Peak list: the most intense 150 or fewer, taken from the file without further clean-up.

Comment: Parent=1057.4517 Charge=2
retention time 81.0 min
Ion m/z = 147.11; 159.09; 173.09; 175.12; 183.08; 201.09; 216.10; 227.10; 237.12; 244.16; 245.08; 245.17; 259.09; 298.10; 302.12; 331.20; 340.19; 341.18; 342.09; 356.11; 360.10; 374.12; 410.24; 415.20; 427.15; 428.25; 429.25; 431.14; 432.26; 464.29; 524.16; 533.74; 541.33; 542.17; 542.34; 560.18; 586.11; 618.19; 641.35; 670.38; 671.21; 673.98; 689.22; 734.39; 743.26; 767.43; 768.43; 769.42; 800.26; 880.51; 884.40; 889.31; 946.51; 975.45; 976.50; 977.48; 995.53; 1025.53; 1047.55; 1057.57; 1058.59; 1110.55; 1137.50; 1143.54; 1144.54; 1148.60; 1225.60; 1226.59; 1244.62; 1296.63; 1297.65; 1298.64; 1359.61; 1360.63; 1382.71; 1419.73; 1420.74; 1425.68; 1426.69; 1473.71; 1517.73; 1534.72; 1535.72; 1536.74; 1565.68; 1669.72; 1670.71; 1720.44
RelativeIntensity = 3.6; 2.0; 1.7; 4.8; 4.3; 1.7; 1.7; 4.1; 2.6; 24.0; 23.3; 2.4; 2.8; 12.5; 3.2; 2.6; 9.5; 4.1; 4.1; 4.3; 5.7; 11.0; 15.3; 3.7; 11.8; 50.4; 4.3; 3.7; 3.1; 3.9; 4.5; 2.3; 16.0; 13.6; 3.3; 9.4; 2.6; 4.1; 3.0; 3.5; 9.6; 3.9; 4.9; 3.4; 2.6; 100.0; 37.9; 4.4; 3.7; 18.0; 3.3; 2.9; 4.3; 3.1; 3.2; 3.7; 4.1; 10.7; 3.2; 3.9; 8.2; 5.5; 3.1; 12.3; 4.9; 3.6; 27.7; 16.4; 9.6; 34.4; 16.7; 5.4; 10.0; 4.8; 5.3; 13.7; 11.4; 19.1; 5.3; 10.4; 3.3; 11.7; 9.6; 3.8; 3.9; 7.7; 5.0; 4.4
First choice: EADEDEEADDDIPELPSPK
How sure: near certain, 99%
Alternative assignments: none in contention
PTMs: none; Calculated mass: 2112.8859 Da; Error: +1.4 ppm; Matched intensity: 69%; Cleavages seen: 16 of 18; Measured neutral mass: 2112.889 Da; Order not fixed by the main ion series: E1-A2, D3-E4
What each peak is: [(147.11, "y1"), (244.16, "y2"), (331.20, "y3"), (428.25, "y4"), (541.33, "y5"), (670.38, "y6"), (767.43, "y7"), (880.51, "y8"), (995.53, "y9"), (1110.55, "y10"), (1225.60, "y11"), (1296.63, "y12"), (1425.68, "y13"), (1669.72, "y15"), (201.09, "b2"), (560.18, "b5"), (689.22, "b6"), (889.31, "b8"), (410.24, "y4-H2O"), (183.08, "b2-H2O"), (298.10, "b3-H2O"), (427.15, "b4-H2O"), (542.17, "b5-H2O"), (671.21, "b6-H2O"), (800.26, "b7-H2O"), (173.09, "a2"), (227.10, "internal PE"), (245.08, "internal DE"), (259.09, "internal EE"), (340.19, "internal IPE"), (342.09, "internal DED-H2O"), (356.11, "internal EDE-H2O"), (360.10, "internal DED"), (374.12, "internal EDE"), (431.14, "internal ADED"), (245.17, "y2 M+1"), (429.25, "y4 M+1"), (542.34, "y5 M+1"), (768.43, "y7 M+1"), (1226.59, "y11 M+1"), (1426.69, "y13 M+1"), (1670.71, "y15 M+1")]

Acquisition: The biological material was derived from Rattus norvegicus. The sample: material: beta cell line (insulinoma cells); extract: anti-FLAG co-immunoprecipitate, on-bead tryptic digest. Enzyme: trypsin. Setup: Q Exactive, HCD.